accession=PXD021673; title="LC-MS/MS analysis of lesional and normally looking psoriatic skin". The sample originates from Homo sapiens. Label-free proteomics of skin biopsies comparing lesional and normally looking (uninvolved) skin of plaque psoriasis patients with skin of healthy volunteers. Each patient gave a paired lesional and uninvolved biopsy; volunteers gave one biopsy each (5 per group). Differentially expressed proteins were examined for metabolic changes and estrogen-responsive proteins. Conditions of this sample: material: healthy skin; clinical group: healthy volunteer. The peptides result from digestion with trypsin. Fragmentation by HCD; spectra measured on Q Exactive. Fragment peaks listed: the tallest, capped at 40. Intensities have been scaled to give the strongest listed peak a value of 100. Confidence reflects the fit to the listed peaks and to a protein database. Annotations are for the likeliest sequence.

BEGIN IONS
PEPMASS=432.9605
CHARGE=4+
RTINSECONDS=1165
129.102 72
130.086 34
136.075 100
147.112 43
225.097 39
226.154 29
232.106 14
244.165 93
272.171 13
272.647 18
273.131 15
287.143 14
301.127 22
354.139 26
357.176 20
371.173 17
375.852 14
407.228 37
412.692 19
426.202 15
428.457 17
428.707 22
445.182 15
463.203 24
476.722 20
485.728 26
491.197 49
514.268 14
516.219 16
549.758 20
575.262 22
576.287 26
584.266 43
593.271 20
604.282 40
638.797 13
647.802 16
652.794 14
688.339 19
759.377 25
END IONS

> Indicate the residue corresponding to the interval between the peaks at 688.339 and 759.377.
That is a gap of 71.038, so it matches alanine (A) (residue mass 71.037).

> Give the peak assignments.
147.11 y1 | 244.17 y2 | 407.23 y3 | 272.65 y4++ | 688.34 y6 | 759.38 y7 | 375.85 y10+++ | 225.10 b2 | 354.14 b3 | 491.20 b4 | 604.28 b5 | 371.17 b6++ | 485.73 b8++ | 549.76 b10++ | 593.27 b11++ | 129.10 y1-H2O | 130.09 y1-NH3 | 226.15 y2-H2O | 412.69 b7-H2O++ | 476.72 b8-H2O++ | 584.27 b11-H2O++ | 652.79 b12-H2O++ | 463.20 a4 | 576.29 a5 | 428.46 precursor-H2O++++ | 428.71 precursor-NH3++++ | 301.13 int(HY) | 445.18 int(GSHY) | 136.08 immonium Y

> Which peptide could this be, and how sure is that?
HSEHIHTQAGSHYPK
Confidence: 0.99

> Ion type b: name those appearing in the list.
b2, b3, b4, b5, b6, b8, b10 and b11.